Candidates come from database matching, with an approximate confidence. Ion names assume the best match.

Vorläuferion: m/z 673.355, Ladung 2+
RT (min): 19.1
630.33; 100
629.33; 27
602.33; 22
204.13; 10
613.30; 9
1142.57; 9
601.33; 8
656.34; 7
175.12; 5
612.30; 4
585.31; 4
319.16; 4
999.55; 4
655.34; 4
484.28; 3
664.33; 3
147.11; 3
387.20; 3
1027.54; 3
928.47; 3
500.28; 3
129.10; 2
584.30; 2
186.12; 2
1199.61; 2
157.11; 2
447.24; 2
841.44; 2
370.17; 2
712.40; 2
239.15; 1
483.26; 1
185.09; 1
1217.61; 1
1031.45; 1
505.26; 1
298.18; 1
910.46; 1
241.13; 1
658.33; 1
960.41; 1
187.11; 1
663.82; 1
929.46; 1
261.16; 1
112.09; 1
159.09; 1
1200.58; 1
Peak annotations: 112.09 -> R-NH3 immonium; 129.10 -> y1-H2O; 147.11 -> y1; 186.12 -> y2-H2O; 187.11 -> y2-NH3; 204.13 -> y2; 239.15 -> b2-NH3; 319.16 -> y3; 484.28 -> b4; 505.26 -> y5; 712.40 -> b6; 841.44 -> b7; 910.46 -> b8-H2O; 928.47 -> b8; 960.41 -> y9-NH3; 999.55 -> a9; 1027.54 -> b9; 1142.57 -> b10; 1199.61 -> b11
Peptide candidates:
  VRIN(deam)VEESVDGK, probability 0.95
Modified residues: deamidation on N4; Chemical formula: C56H96N16O22; Monoisotopic mass: 1344.6885 Da; Matched intensity: 20%; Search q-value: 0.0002; Protein: KRT15 protein (KRT15, Q17QL7); Observed mass: 1344.695 Da; Order not fixed by the main ion series: V1-N4, V5-E6

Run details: Species: Bos taurus. Sample details: strain: Holstein; material: rumen epithelium. Digestion protease: trypsin. Measured on Q Exactive HF (HCD).